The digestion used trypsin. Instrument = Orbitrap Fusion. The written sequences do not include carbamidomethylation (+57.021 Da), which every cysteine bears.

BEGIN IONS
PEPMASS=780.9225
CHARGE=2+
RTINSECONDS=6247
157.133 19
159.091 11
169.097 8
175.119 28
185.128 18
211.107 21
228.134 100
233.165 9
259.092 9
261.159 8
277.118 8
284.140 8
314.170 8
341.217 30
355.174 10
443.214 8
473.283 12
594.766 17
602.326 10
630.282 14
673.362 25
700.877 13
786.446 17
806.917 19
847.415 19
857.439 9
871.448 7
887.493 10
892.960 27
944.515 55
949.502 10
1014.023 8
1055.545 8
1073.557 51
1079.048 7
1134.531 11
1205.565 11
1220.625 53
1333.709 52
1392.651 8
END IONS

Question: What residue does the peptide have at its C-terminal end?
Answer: R (arginine).

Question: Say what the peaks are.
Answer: 228.134 [b2], 944.515 [y9], 1220.625 [y11], 1333.709 [y12], 1073.557 [y10], 341.217 [b3], 175.119 [y1], 673.362 [y6], 211.107 [b2-NH3], 157.133 [internal IA-CO], 185.128 [internal IA], 786.446 [y7], 473.283 [y4], 602.326 [y5], 887.493 [y8], 233.165 [internal LF-CO], 314.170 [internal IAE], 277.118 [internal FE], 1055.545 [y10-H2O], 261.159 [internal LF], 871.448 [b8-NH3]

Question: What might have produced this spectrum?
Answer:
- VQLFEGTIAENIAR (prob. 99%)